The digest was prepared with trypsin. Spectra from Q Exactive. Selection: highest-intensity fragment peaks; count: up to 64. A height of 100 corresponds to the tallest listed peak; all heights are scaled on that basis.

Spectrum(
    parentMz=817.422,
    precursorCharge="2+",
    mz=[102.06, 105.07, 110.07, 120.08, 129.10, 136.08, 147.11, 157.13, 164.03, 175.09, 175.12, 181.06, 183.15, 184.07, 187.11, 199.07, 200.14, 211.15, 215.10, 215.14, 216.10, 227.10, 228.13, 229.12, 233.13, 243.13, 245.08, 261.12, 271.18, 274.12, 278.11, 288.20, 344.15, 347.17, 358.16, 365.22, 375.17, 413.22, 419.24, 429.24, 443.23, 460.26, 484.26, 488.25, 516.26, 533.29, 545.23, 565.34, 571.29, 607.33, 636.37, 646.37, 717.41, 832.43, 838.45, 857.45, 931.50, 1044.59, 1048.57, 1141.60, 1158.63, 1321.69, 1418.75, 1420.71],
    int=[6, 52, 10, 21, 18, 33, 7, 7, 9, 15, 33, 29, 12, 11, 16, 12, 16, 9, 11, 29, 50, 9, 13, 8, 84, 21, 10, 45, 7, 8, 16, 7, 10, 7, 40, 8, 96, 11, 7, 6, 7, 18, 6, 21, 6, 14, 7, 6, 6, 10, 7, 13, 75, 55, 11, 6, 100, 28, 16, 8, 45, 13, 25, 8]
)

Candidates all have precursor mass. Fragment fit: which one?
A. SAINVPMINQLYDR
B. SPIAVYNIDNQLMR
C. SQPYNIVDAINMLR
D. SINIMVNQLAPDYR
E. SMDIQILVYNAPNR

Pick C, SQPYNIVDAINMLR. Matched b and y ions stand at 1 for A, 2 for B, 13 for C, 1 for D and 2 for E.

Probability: 99%
Peak assignments:
immonium Y	136.08
y1	175.12
b2-NH3	199.07
b2	216.10
y2-NH3	271.18
y2	288.20
internal-PYN	375.17
y3	419.24
internal-PYNI	488.25
y4-NH3	516.26
y4	533.29
y5	646.37
y6	717.41
y7	832.43
y8	931.50
y9	1044.59
y10-NH3	1141.60
y10	1158.63
y11	1321.69
y12	1418.75